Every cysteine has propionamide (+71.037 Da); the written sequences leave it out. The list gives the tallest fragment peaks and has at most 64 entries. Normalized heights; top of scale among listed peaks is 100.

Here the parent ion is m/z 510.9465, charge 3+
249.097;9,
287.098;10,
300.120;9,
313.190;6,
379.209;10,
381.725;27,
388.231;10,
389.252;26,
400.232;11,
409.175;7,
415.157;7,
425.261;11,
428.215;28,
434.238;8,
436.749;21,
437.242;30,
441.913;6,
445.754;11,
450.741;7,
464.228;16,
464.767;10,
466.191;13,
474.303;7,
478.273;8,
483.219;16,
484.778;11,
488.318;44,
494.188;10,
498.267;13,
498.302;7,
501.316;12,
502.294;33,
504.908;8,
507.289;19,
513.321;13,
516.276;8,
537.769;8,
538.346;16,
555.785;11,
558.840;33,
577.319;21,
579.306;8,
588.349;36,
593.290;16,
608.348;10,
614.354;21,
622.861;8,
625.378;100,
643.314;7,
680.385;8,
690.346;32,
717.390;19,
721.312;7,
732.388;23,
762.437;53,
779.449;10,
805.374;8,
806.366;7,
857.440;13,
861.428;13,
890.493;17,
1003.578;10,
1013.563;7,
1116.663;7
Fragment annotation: 389.25 is y3 +LTR, 488.32 is y4 +V, 625.38 is y5 +H, 313.19 is y5 2+, 762.44 is y6 +H, 381.73 is y6 2+, 890.49 is y7 +Q, 445.75 is y7 2+, 1003.58 is y8 +L, 502.29 is y8 2+, 1116.66 is y9 +I, 558.84 is y9 2+, 622.86 is y10 2+ +Q, 287.10 is b3 +GDN, 415.16 is b4 +Q, 608.35 is y5-NH3, 436.75 is y7-H2O 2+, 437.24 is y7-NH3 2+, 614.35 is y10-NH3 2+, 379.21 is int(LQH)
Hits:
#1 GDNQILQHHVLTR (prob. 0.99)
Chemical formula: C65H107N23O20; Calculated mass: 1529.8063 Da; Matched intensity: 47%; Bonds covered: 8 of 12; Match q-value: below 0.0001; Source protein: Stonin-2 (STON2, Q8WXE9); Protein's organism: Homo sapiens; Order not shown by the fragments: G1-N3, L11-R13

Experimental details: Derived from Homo sapiens. Recorded for this sample: material: cerebral cortex; clinical group: chronic traumatic encephalopathy; extract: sarkosyl-insoluble fraction. The proteins had been digested by trypsin. Acquisition instrument: timsTOF Pro.